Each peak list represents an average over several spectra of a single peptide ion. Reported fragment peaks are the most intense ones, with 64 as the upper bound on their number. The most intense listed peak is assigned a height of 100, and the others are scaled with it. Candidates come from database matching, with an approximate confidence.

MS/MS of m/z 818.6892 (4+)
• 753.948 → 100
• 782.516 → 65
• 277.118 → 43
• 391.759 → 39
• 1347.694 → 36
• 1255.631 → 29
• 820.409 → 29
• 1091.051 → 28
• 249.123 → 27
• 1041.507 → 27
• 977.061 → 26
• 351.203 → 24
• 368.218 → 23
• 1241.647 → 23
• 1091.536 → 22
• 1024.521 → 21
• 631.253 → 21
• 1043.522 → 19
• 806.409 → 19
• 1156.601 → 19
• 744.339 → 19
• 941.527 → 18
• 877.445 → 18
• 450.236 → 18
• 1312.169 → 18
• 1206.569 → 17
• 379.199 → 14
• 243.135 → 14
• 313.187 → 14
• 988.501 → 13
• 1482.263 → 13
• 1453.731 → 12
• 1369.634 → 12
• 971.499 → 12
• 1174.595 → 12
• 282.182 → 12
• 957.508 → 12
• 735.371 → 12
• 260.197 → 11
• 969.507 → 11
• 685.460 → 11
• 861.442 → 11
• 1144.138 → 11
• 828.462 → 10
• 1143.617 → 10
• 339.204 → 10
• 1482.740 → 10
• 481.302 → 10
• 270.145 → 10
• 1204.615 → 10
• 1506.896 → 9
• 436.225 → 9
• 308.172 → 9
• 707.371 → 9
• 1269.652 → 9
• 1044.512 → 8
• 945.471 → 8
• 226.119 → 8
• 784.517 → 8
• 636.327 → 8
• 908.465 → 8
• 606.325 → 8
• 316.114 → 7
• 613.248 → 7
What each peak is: 260.197 [y2], 685.460 [y6], 782.516 [y7], 391.759 [y7 2+], 1506.896 [y14], 753.948 [y14 2+], 941.527 [y17 2+], 977.061 [y18 2+], 1143.617 [y21 2+], 316.114 [b3], 631.253 [b6], 744.339 [b7], 1206.569 [b11], 1044.512 [b19 2+], 613.248 [b6-H2O], 270.145 [int. TAP], 282.182 [int. PAL], 1144.138 [y21 2+ 13C]
Putative peptide: ADESDLILEGYIAFLDPPKETTAPALK[Acetyl]ALK (prob. 0.70); or ADESDLILEGYIAFLDPPKETTAPALKALK[Acetyl] (prob. 0.20)
These differ only in where the modification sits.
Source protein: Magnesium-transporting ATPase, P-type 1 (mgtA, P0ABB8); Protein positions: 530-559; Organism: Escherichia coli

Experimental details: The sample derives from Escherichia coli. Fragmentation | HCD.